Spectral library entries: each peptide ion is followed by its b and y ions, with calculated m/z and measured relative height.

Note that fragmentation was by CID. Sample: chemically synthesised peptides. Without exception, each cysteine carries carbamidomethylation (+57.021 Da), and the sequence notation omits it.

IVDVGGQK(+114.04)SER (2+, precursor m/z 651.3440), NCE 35
	875.43, 1.000 = y7
	545.27, 0.810 = y9(2+)
	328.19, 0.340 = b3
	1089.53, 0.330 = y9
	487.75, 0.300 = y8(2+)
	818.41, 0.300 = y6
	594.80, 0.290 = y10(2+)
	633.33, 0.220 = y4
	438.22, 0.190 = y7(2+)
	974.50, 0.190 = y8
	391.19, 0.160 = y3
	427.26, 0.080 = b4
	911.49, 0.080 = b8
	213.16, 0.070 = b2
	484.28, 0.060 = b5
	761.39, 0.060 = y5
	1127.57, 0.040 = b10
	304.16, 0.030 = y2
	456.25, 0.030 = b8(2+)
	669.36, 0.030 = b7
	381.20, 0.020 = y5(2+)
	409.71, 0.020 = y6(2+)
	541.30, 0.020 = b6
	998.53, 0.020 = b9

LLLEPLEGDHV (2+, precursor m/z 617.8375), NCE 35
	766.37, 1.000 = y7
	1008.50, 0.460 = y9
	469.30, 0.310 = b4
	895.42, 0.270 = y8
	227.18, 0.210 = b2
	383.69, 0.150 = y7(2+)
	340.26, 0.130 = b3
	504.75, 0.110 = y9(2+)
	559.30, 0.090 = b10(2+)
	427.19, 0.070 = y4
	561.30, 0.050 = y10(2+)
	556.24, 0.040 = y5
	808.48, 0.040 = b7
	679.44, 0.030 = b6
	566.35, 0.020 = b5
	669.32, 0.010 = y6
	1121.58, 0.010 = y10

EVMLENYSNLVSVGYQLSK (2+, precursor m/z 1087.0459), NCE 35
	881.47, 1.000 = y8
	695.37, 0.890 = y6
	1292.62, 0.370 = b11
	1294.70, 0.320 = y12
	980.54, 0.280 = y9
	1478.72, 0.170 = b13
	794.44, 0.160 = y7
	1193.55, 0.150 = b10
	1207.67, 0.100 = y11
	1571.81, 0.100 = y14
	879.39, 0.080 = b7
	1457.76, 0.080 = y13
	972.99, 0.070 = y17(2+)
	1700.85, 0.070 = y15
	638.35, 0.060 = y5
	1379.65, 0.060 = b12
	475.29, 0.050 = y4
	966.42, 0.040 = b8
	347.23, 0.030 = y3
	907.47, 0.030 = y16(2+)
	1093.63, 0.030 = y10
	1535.74, 0.030 = b14
	1698.80, 0.030 = b15
	602.29, 0.020 = b5
	716.33, 0.020 = b6
	1826.86, 0.020 = b16
	1939.95, 0.020 = b17
	473.24, 0.010 = b4

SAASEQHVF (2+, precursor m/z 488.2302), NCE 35
	817.38, 1.000 = y7
	746.35, 0.770 = y6
	409.20, 0.710 = y7(2+)
	810.37, 0.350 = b8
	159.08, 0.340 = b2
	530.27, 0.310 = y4
	659.31, 0.300 = y5
	405.69, 0.290 = b8(2+)
	230.11, 0.250 = b3
	402.21, 0.170 = y3
	166.09, 0.160 = y1
	446.19, 0.120 = b5
	317.15, 0.110 = b4
	711.31, 0.090 = b7
	444.71, 0.080 = y8(2+)
	574.25, 0.060 = b6
	265.15, 0.050 = y2
	373.68, 0.030 = y6(2+)
	330.16, 0.020 = y5(2+)
	356.16, 0.020 = b7(2+)

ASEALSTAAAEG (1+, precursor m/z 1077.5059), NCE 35
	1002.47, 1.000 = b11
	873.43, 0.440 = b10
	802.39, 0.240 = b9
	731.36, 0.130 = b8
	606.27, 0.030 = y7
	660.32, 0.030 = b7
	719.36, 0.020 = y8
	472.24, 0.010 = b5
	519.24, 0.010 = y6

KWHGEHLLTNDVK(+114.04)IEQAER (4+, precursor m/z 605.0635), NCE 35
	715.86, 1.000 = b12(2+)
	666.33, 0.900 = b11(2+)
	632.30, 0.860 = y5
	745.38, 0.830 = y6
	595.98, 0.660 = b14(3+)
	494.26, 0.590 = y7(2+)
	763.72, 0.470 = y18(3+)
	503.26, 0.370 = y4
	444.73, 0.360 = b7(2+)
	558.29, 0.360 = b13(3+)
	543.80, 0.320 = y8(2+)
	701.69, 0.320 = y17(3+)
	501.27, 0.290 = b8(2+)
	708.86, 0.270 = y11(2+)
	375.20, 0.260 = y3
	765.40, 0.260 = y12(2+)
	551.79, 0.220 = b9(2+)
	836.93, 0.220 = b13(2+)
	593.98, 0.170 = y14(3+)
	658.33, 0.170 = y10(2+)
	987.52, 0.150 = y7
	821.94, 0.130 = y13(2+)
	548.30, 0.120 = y13(3+)
	775.36, 0.120 = b6
	893.47, 0.120 = b14(2+)
	388.19, 0.110 = b6(2+)
	639.00, 0.110 = b15(3+)
	705.36, 0.110 = b17(3+)
	748.38, 0.100 = b18(3+)
	373.20, 0.090 = y6(2+)
	656.00, 0.090 = y16(3+)
	681.69, 0.090 = b16(3+)
	510.60, 0.080 = y12(3+)
	638.30, 0.080 = b5
	509.26, 0.070 = b4
	304.16, 0.060 = y2
	439.22, 0.060 = y10(3+)
	315.18, 0.050 = b2
	401.21, 0.050 = y9(3+)
	452.24, 0.050 = b3
	888.45, 0.050 = b7
	983.50, 0.050 = y16(2+)
	213.44, 0.040 = b5(3+)
	226.62, 0.040 = b3(2+)
	296.82, 0.040 = b7(3+)
	406.21, 0.040 = b10(3+)
	477.58, 0.040 = b12(3+)
	957.99, 0.040 = b15(2+)
	175.12, 0.030 = y1
	472.91, 0.030 = y11(3+)
	637.00, 0.030 = y15(3+)
	1001.53, 0.030 = b8
	316.65, 0.020 = y5(2+)
	329.85, 0.020 = y7(3+)
	362.87, 0.020 = y8(3+)
	368.20, 0.020 = b9(3+)
	608.81, 0.020 = b10(2+)
	890.47, 0.020 = y14(2+)
	1057.54, 0.020 = b17(2+)
	252.13, 0.010 = y4(2+)
	259.13, 0.010 = b6(3+)

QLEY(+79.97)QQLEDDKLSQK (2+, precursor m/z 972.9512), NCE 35
	718.41, 1.000 = y6
	603.38, 0.640 = y5
	787.86, 0.610 = y12(2+)
	833.44, 0.380 = y7
	1075.56, 0.350 = y9
	362.20, 0.340 = y3
	962.48, 0.290 = y8
	475.29, 0.250 = y4
	899.90, 0.190 = b14(2+)
	852.38, 0.170 = y13(2+)
	908.92, 0.130 = y14(2+)
	835.87, 0.110 = b13(2+)
	1227.49, 0.110 = b9
	614.22, 0.100 = b4
	1203.62, 0.100 = y10
	742.28, 0.090 = b5
	666.34, 0.080 = y11(2+)
	870.34, 0.080 = b6
	1112.47, 0.080 = b8
	1331.68, 0.080 = y11
	1342.52, 0.070 = b10
	371.19, 0.030 = b3
	735.81, 0.030 = b11(2+)
	538.29, 0.020 = y9(2+)
	792.35, 0.020 = b12(2+)
	1470.61, 0.020 = b11
	1574.71, 0.020 = y12
	1583.70, 0.020 = b12
	417.22, 0.010 = y7(2+)
	1703.75, 0.010 = y13

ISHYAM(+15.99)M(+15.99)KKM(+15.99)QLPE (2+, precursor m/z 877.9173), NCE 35
	755.86, 1.000 = b12(2+)
	804.39, 0.079 = b13(2+)
	699.32, 0.053 = b11(2+)
	777.86, 0.053 = y12(2+)
	501.25, 0.026 = b4
	994.45, 0.026 = b8
	1510.72, 0.026 = b12